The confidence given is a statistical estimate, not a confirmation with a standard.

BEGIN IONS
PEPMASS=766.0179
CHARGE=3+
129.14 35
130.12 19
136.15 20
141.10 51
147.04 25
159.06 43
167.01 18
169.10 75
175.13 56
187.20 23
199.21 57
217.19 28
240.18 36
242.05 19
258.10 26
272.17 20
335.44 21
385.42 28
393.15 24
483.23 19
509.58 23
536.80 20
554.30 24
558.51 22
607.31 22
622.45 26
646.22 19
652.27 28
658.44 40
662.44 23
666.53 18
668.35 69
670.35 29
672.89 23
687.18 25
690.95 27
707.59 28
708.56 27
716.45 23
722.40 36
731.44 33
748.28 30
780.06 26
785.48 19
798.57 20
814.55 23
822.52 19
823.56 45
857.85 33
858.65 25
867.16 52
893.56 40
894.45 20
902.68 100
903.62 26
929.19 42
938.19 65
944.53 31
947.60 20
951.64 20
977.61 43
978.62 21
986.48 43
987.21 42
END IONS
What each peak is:
* 175.13 = y1
* 385.42 = y3
* 670.35 = y5
* 785.48 = y6
* 951.64 = y18++
* 987.21 = y19++
* 658.44 = y19+++
* 690.95 = y20+++
* 672.89 = b15++
* 780.06 = y15-H3PO4++
* 823.56 = y16-H3PO4++
* 867.16 = y17-H3PO4++
* 902.68 = y18-H3PO4++
* 938.19 = y19-H3PO4++
* 707.59 = b16-H3PO4++
* 947.60 = b19-H2O++
* 199.21 = a2
* 622.45 = b7-H2O or y12-H3PO4++
Candidates:
#1 LLPAASSDAESGTGSS[+79.9663]DREPIR: 0.45
#2 LLPAASSDAESGTGS[+79.9663]SDREPIR: 0.25
#3 LLPAASSDAES[+79.9663]GTGSSDREPIR: 0.15
#4 LLPAASSDAESGT[+79.9663]GSSDREPIR: 0.15
Source protein: Microtubule cross-linking factor 1 (Mtcl1, Q3UHU5) | Observed mass: 2295.032 Da

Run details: The sample is from Mus musculus. Measured on Orbitrap Fusion Lumos. Fragment m/z values are accurate only to about 0.5.